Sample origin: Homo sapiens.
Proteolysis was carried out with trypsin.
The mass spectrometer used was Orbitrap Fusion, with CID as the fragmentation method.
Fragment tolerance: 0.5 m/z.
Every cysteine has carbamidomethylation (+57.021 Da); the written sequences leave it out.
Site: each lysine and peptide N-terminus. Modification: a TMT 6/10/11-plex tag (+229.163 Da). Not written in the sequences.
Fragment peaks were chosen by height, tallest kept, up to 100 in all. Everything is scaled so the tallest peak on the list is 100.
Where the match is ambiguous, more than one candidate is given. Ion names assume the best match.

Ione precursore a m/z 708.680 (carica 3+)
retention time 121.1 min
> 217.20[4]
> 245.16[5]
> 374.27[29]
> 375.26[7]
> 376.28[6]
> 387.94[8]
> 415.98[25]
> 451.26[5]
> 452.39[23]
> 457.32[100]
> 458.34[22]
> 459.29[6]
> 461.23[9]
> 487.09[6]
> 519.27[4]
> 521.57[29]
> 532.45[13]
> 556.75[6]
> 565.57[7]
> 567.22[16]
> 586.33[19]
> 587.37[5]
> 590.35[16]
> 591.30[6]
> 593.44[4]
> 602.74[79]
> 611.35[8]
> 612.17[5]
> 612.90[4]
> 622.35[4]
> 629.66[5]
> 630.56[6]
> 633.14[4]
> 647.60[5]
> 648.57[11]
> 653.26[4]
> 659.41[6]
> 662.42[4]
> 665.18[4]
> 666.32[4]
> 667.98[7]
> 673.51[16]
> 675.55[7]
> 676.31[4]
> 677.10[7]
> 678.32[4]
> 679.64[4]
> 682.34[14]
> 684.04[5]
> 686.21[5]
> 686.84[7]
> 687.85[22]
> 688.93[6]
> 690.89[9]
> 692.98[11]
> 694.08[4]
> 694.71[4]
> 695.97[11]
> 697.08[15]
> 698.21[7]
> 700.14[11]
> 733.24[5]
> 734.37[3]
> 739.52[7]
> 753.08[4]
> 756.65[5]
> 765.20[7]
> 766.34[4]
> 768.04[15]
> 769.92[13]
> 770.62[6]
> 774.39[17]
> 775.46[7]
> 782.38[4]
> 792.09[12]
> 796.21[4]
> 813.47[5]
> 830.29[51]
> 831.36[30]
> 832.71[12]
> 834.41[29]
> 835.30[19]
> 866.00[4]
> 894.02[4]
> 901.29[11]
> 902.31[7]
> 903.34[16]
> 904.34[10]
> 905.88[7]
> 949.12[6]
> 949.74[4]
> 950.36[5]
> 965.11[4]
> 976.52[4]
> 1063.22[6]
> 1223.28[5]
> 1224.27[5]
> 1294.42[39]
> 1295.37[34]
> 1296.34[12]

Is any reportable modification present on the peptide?
No modifications to list.

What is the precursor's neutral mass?
2123.018 Da, i.e. (m/z − 1.00728) × 3.

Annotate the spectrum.
y4 457.32, y5 +E 586.33, y6 +F 733.24, y7 +P 830.29, y7^2 415.98, y8 +A 901.29, y8^2 451.26, y10^2 +CC 611.35, y13^2 +LAE 768.04, b3 +AFA 519.27, b4 +A 590.35, b6 +LA 774.39, b7 +E 903.34, b7^2 452.39, b8^2 +C 532.45, b10 +CA 1294.42, b12^2 +PF 769.92, b13^2 +E 834.41, y4 13C 458.34, y5 13C 587.37, b4 13C 591.30, b6 13C 775.46, y7 13C 831.36, y8 13C 902.31, b7 13C 904.34, b10 13C 1295.37

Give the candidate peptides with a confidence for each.
AFAALAECCAPFEPGQR
Assignment confidence: 0.99

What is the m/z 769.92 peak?
Peak m/z 769.92 -> b12^2: the first 12 residues (AFAALAECCAPF), charge 2+.

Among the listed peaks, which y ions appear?
y4, y5, y6, y7, y8, y10 and y13.